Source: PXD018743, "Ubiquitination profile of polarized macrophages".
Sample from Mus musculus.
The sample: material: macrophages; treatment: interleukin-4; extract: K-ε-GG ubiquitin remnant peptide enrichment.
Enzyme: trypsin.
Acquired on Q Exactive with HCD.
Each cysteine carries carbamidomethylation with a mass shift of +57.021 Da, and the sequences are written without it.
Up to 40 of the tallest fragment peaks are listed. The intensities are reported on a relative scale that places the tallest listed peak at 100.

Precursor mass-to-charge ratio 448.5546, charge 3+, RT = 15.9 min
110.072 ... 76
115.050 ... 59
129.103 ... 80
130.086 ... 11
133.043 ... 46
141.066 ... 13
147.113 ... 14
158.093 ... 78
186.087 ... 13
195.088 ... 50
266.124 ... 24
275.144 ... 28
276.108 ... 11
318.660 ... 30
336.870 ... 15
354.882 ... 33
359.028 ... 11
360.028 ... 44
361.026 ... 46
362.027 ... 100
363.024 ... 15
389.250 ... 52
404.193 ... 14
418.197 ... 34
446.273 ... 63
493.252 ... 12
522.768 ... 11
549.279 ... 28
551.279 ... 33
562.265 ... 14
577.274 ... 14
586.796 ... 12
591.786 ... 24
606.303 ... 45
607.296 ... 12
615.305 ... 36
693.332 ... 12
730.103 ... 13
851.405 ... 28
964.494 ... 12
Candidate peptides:
- NAGHLASSCGK(gg)K	0.99
Modifications: a diglycine remnant of ubiquitin on K11
Elemental formula: C53H90N20O19S
Error: +0.6 ppm
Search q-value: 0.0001
Protein: Inhibitor of Bruton tyrosine kinase (Ibtk, Q6ZPR6)
Location: 54-65
Species: Mus musculus
Observed mass: 1342.642 Da
Interpreted peaks:
y1 147.113
y2 389.250
y3 446.273
y4 606.303
y5 693.332
y7 851.405
y8 964.494
y9^2 551.279
y11^2 615.305
b2 186.087
b5 493.252
y1-18 129.103
y1-17 130.086
a2 158.093
internal AGH 266.124
Imm-H 110.072
Imm-C(cam) 133.043